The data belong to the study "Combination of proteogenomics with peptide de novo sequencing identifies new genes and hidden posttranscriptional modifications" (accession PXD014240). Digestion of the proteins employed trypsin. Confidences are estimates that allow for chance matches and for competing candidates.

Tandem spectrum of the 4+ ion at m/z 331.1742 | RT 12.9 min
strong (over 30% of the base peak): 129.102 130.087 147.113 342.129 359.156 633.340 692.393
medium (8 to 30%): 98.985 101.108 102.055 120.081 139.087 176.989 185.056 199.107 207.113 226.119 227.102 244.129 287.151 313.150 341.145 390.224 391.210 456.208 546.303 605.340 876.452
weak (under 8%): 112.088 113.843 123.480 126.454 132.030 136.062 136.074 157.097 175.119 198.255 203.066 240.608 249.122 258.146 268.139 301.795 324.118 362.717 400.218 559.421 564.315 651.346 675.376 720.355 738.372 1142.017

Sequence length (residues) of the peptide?
Its length is 11 residues.

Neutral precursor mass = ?
First m/z − 1.00728, then × 4: 1320.668 Da.

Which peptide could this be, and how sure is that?
KDDPSSFRLEK
Match confidence: secure

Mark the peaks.
b3	359.156
y1-H2O	129.102
y1-NH3	130.087
y1	147.113
b3-NH3	342.129
imm. F	120.081
b2	244.129
SFR internal	391.210
b2-H2O	226.119
b3-H2O	341.145
y6^2	390.224
imm. E	102.055
FRLE internal	546.303
a1	101.108
b4	456.208
b2-NH3	227.102
y5-NH3	675.376
imm. R-NH3	112.088
y2-H2O	258.146

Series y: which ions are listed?
y1 and y6.

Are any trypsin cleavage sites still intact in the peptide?
2, after K1 and R8.

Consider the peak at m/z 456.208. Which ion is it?
mz=456.208; ion=b4; description=the first 4 residues (KDDP), charge 1+